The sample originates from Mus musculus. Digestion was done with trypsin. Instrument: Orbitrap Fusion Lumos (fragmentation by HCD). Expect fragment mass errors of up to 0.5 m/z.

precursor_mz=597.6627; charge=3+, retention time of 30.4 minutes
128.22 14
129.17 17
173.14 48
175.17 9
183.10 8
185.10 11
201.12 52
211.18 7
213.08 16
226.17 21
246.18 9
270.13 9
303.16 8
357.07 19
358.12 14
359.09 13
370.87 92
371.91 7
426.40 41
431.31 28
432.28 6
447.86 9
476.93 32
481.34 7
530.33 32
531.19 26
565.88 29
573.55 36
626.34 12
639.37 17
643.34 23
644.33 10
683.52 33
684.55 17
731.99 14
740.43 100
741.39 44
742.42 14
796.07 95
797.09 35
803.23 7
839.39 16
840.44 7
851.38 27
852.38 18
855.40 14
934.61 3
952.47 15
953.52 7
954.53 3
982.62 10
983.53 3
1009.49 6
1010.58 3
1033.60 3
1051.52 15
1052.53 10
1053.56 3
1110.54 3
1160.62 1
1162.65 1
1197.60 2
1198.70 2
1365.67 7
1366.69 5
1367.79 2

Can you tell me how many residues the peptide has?
Its length is 17 residues.

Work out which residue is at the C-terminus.
R, arginine.

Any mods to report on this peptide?
No modification to report.

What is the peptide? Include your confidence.
VTPKPASTGPDPLVQQR, almost certain

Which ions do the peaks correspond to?
173.14,a(2)
175.17,y(1)
183.10,b(2)-H2O
201.12,b(2)
270.13,a(3)
303.16,y(2)
370.87,y(6)++
426.40,b(4)
431.31,y(3)
432.28,y(3) 13C
476.93,y(8)++
530.33,y(4)
565.88,b(12)-H2O++
643.34,y(5)
644.33,y(5) 13C
683.52,y(13)++
740.43,y(6)
741.39,y(6) 13C
796.07,y(15)++
839.39,b(9)
840.44,b(9) 13C
855.40,y(7)
934.61,y(8)-H2O
952.47,y(8)
953.52,y(8) 13C
1009.49,y(9)
1010.58,y(9) 13C
1033.60,b(11)-H2O
1051.52,b(11)
1052.53,b(11) 13C
1110.54,y(10)
1197.60,y(11)
1198.70,y(11) 13C
1365.67,y(13)
1366.69,y(13) 13C

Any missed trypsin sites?
None were missed.

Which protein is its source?
Cyclin-dependent kinase 5 activator 2 (Cdk5r2, O35926), residues 83 to 99.

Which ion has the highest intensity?
m/z 740.43 is y(6): the last 6 residues (PLVQQR), charge 1+.